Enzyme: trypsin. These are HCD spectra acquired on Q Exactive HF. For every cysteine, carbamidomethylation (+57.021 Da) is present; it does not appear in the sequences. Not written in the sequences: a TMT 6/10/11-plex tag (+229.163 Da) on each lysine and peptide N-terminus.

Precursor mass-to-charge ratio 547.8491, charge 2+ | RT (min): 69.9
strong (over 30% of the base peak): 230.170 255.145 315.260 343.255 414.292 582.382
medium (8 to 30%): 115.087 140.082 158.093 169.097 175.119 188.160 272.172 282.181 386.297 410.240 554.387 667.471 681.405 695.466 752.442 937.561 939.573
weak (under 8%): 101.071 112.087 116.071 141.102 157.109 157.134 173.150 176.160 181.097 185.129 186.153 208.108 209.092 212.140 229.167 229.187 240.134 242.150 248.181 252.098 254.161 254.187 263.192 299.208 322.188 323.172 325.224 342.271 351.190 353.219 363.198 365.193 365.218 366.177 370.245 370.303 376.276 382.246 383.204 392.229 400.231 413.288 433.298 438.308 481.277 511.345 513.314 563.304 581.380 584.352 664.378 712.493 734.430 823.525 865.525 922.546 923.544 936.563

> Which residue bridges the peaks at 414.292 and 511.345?
Peak-to-peak difference 97.053; matches proline (P), residue mass 97.053.

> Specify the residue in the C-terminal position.
Arginine, symbol R.

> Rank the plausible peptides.
#1 LAPAIQPR (confidence 0.99)

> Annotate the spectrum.
230.170: intact tag
343.255: b1
414.292: b2
582.382: b4
315.260: a1
255.145: y2-NH3
681.405: y6
272.172: y2
169.097: internal-AP
175.119: y1
158.093: y1-NH3
695.466: b5
410.240: internal-PAIQ
282.181: internal-PAI
752.442: y7
667.471: a5
386.297: a2
554.387: a4
141.102: internal-AP-CO
240.134: internal-APA
112.087: imm(R-NH3)
101.071: imm(Q)
353.219: internal-APAI
823.525: b6
511.345: b3
242.150: internal-IQ
383.204: y3-NH3
400.231: y3
664.378: y6-NH3
157.134: internal-AI-CO
513.314: y4
254.161: y2-H2O
584.352: y5
157.109: y1-H2O
185.129: internal-AI

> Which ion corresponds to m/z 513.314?
Ion: y4. m/z: 513.314. Corresponds to the last 4 residues (IQPR), charge 1+.

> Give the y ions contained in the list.
y1, y2, y3, y4, y5, y6 and y7.

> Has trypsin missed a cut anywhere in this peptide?
No missed sites.